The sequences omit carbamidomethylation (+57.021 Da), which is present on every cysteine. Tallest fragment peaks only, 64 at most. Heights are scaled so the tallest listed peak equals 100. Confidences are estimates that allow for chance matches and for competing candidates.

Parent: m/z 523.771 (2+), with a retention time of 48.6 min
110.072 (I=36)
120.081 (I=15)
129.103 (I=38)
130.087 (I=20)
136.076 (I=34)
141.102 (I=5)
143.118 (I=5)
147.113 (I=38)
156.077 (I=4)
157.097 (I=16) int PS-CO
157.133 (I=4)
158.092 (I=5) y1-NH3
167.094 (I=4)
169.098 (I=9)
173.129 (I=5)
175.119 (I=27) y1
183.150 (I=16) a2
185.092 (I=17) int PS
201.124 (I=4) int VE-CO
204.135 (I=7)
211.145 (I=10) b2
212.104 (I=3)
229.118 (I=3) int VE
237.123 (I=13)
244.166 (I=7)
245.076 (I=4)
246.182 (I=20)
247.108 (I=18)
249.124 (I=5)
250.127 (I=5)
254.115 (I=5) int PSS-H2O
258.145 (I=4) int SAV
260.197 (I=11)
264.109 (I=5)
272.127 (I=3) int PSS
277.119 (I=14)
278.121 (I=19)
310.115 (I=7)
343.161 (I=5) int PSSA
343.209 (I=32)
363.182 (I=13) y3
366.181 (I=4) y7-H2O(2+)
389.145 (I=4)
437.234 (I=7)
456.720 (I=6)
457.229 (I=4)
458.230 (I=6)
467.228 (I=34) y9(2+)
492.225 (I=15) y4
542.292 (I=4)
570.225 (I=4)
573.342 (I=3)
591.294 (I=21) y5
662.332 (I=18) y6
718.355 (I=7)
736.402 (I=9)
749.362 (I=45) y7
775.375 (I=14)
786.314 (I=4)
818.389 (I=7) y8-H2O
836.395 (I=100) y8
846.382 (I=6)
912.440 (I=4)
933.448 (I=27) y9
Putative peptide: LPSSAVEGMR
Reliability: 99%
Modifications: none
Formula: C43H75N13O15S
Intensity explained: 46%
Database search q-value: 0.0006
Protein: Osiris 9 (100190962, A0A8R2M8U0)
Position in protein: 355-364
Organism: Bombyx mori
Precursor neutral mass: 1045.527 Da
Order not shown by the fragments: G8-M9

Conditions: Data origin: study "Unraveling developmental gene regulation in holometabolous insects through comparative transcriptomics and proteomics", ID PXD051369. Organism of origin: Bombyx mori. Sample conditions: material: whole animal; time: pupa, day 3 post-pupation; stage: pupa. Digest: trypsin. Instrument and fragmentation method: Orbitrap Exploris 480, HCD.